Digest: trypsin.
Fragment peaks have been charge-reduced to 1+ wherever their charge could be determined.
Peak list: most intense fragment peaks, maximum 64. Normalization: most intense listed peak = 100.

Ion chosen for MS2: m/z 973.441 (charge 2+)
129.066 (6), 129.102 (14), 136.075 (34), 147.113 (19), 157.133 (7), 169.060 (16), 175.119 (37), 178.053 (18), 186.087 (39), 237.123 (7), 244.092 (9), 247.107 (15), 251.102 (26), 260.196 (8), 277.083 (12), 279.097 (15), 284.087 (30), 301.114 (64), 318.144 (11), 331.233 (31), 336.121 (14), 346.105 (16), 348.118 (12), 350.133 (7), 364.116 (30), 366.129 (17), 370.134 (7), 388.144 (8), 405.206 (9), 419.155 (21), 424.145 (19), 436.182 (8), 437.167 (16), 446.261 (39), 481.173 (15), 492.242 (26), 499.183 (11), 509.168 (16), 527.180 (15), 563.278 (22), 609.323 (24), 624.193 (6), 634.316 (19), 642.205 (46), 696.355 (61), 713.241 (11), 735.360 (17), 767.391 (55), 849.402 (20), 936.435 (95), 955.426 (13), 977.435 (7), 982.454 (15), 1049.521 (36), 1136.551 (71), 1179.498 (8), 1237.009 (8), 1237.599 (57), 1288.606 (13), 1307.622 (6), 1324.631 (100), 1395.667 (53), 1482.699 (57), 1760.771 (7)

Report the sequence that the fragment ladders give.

Since the precursor at m/z 973.441 has charge 2+, its neutral mass is 1944.867 Da.

We read the y series from the C-terminus, starting from water plus a proton (19.018):
y1 175.119: +156.101 = R
y3 405.206: +230.087 = a gap that fits E + T (order open)
y4 492.242: +87.036 = S
y5 563.278: +71.036 = A
y6 634.316: +71.038 = A
y7 735.360: +101.044 = T
y8 849.402: +114.042 = N
y9 936.435: +87.033 = S
y10 1049.521: +113.086 = L/I
y11 1136.551: +87.030 = S
y12 1237.599: +101.048 = T
y13 1324.631: +87.032 = S
y14 1395.667: +71.036 = A
y15 1482.699: +87.032 = S
Step from the last y ion to MH+: 463.18 = a stretch of undetermined residues

b ladder (N-terminus first), start = proton (1.007):
b2 186.087: +185.080 = a gap that fits A + N, or G + Q (order open)
b3 301.114: +115.027 = D

b 301.114 plus y 1482.699 differs from the neutral mass plus two protons by 163.07 = Y

These steps get as far as [185.080]DYSASTSLSNTAAS[230.087]R, leaving the gaps open. Read L as L or I.

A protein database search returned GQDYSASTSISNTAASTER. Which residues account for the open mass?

GQ weighs 185.080, for the gap of 185.080.
TE weighs 230.090, for the gap of 230.087.
Total: 1944.866 Da calculated, 1944.867 Da from the precursor.

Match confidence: very strong
Matched peaks: 136.08 [Y immonium], 169.06 [b2-NH3], 175.12 [y1], 186.09 [b2], 244.09 [int(QD)], 251.10 [int(YS)], 279.10 [int(DY)], 284.09 [b3-NH3], 301.11 [b3], 348.12 [int(DYS-H2O)], 366.13 [int(DYS)], 405.21 [y3], 437.17 [int(DYSA)], 492.24 [y4], 563.28 [y5], 634.32 [y6], 735.36 [y7], 849.40 [y8], 936.44 [y9], 1049.52 [y10], 1136.55 [y11], 1237.60 [y12], 1324.63 [y13], 1395.67 [y14], 1482.70 [y15]